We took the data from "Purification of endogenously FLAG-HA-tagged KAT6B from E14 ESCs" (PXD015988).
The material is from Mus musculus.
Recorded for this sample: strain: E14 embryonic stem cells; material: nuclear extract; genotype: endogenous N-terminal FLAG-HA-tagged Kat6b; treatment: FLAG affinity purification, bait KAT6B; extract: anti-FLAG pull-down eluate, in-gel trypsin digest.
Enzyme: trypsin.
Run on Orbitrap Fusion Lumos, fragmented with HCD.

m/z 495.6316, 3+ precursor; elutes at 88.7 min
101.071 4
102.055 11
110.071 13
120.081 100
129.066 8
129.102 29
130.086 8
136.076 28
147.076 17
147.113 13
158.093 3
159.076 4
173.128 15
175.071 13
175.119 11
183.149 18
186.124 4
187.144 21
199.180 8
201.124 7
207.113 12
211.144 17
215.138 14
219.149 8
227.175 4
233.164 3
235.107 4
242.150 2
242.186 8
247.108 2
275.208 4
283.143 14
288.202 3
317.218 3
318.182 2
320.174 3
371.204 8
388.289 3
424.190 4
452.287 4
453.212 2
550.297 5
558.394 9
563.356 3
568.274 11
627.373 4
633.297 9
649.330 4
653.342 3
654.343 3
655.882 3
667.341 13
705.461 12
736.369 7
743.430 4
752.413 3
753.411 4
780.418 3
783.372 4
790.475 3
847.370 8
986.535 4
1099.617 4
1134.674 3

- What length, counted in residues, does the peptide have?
  Peptide length = 13 residues.

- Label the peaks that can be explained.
  110.071 -> immonium H; 120.081 -> immonium F; 129.102 -> y1-H2O; 130.086 -> y1-NH3; 147.113 -> y1; 187.144 -> a2; 215.138 -> b2; 275.208 -> y2; 318.182 -> internal-LFG; 388.289 -> y3; 558.394 -> y5; 568.274 -> b5; 627.373 -> y11-NH3²⁺; 649.330 -> b6-H2O; 667.341 -> b6; 705.461 -> y6; 780.418 -> b7

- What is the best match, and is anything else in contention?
  TIHTDVLFGLLKK (confidence 99%)

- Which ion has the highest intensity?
  The peak at m/z 120.081 is assigned to immonium F, which represents the immonium ion of phenylalanine.